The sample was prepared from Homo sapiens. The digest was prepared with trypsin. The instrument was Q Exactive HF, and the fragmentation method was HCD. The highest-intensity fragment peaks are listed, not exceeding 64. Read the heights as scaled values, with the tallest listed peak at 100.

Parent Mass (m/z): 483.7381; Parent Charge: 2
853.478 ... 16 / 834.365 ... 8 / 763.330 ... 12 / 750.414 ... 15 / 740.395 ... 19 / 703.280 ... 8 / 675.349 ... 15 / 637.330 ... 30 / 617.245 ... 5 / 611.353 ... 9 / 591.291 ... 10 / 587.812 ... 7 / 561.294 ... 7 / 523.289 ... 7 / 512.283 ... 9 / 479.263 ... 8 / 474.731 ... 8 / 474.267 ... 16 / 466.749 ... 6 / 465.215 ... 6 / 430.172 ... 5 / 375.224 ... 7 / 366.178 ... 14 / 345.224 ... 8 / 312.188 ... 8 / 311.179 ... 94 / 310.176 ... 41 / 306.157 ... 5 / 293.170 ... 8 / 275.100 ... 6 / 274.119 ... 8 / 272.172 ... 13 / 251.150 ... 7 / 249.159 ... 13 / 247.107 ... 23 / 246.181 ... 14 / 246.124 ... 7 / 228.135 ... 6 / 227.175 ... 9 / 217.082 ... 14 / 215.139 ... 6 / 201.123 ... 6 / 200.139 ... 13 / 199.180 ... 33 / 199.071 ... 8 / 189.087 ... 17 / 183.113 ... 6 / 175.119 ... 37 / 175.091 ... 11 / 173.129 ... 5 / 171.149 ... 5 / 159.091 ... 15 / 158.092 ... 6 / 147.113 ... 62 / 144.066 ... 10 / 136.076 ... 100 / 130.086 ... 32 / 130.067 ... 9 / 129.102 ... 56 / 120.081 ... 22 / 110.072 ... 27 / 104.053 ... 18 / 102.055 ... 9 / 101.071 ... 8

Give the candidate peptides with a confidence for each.
QYGGWEVK [0.99]

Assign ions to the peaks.
a1 101.071, Imm-E 102.055, y1-H2O 129.102, y1-NH3 130.086, Imm-Y 136.076, y1 147.113, Imm-W 159.091, y2 246.181, b2-H2O 274.119, b2-NH3 275.100, y3 375.224, internal GGWE 430.172, prec-H2O^2+ 474.731, y6 675.349, b6-H2O 703.280

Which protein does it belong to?
Exocyst complex component 2 (EXOC2, Q96KP1), residues 533 to 540.